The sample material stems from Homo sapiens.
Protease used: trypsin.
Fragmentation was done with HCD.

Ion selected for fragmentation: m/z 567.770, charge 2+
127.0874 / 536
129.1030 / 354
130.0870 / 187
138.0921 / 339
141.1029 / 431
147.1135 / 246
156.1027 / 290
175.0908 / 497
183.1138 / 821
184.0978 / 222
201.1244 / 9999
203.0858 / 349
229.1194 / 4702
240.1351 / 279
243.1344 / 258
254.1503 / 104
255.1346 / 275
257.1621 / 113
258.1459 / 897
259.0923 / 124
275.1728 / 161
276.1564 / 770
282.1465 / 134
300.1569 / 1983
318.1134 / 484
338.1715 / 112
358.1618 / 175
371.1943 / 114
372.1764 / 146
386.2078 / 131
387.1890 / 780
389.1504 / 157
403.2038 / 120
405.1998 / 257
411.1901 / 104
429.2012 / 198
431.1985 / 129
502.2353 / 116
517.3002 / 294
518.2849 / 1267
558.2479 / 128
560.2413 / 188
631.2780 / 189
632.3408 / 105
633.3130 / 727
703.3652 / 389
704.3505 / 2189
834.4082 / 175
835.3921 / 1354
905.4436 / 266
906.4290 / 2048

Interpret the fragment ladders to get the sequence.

The precursor is at m/z 567.770, its charge is 2+, and its neutral mass is 1133.525 Da.

y-ion ladder, read starting at the C-terminus, from H2O plus a proton (19.018):
y1 147.1135: +128.0957 = K
y2 276.1564: +129.0429 = possibly E
y3 405.1998: +129.0434 = E
y4 518.2849: +113.0851 = L/I
y5 633.3130: +115.0281 = D
y6 704.3505: +71.0375 = A
y7 835.3921: +131.0416 = M
y8 906.4290: +71.0369 = A
Delta (MH+ - last y): 228.10 = a gap consistent with D + L/I, or E + V, or M + P, or N + N

b ladder (N-terminus first), start = proton (1.007):
b2 229.1194: +228.1121 = a gap consistent with D + L/I, or E + V, or M + P
b3 300.1569: +71.0375 = A
b4 431.1985: +131.0416 = M
b5 502.2353: +71.0368 = A

Putting the steps together: <gap 228.1121>AMADLE<gap 129.0429>K. This is not a full sequence. L = Leu or Ile.

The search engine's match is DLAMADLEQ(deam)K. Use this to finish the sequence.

Gap 228.1121 -> DL (228.111)
Gap 129.0429 -> Q(deam) (129.043)
Peptide mass: 1133.527 Da (calculated).

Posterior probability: 90%
Fragment matches:
201.1244: a2
229.1194: b2
704.3505: y6
906.4290: y8
300.1569: b3
835.3921: y7
518.2849: y4
258.1459: y2-H2O
387.1890: y3-H2O
276.1564: y2
633.3130: y5
175.0908: internal AM-CO
318.1134: internal MAD
129.1030: y1-H2O
203.0858: internal AM
243.1344: internal LE
405.1998: y3
147.1135: y1
429.2012: internal ADLE
130.0870: y1-NH3
358.1618: internal DLE
389.1504: internal AMAD
372.1764: internal LEQ(deam)
282.1465: b3-H2O
431.1985: b4
259.0923: internal EQ(deam)
403.2038: a4
502.2353: b5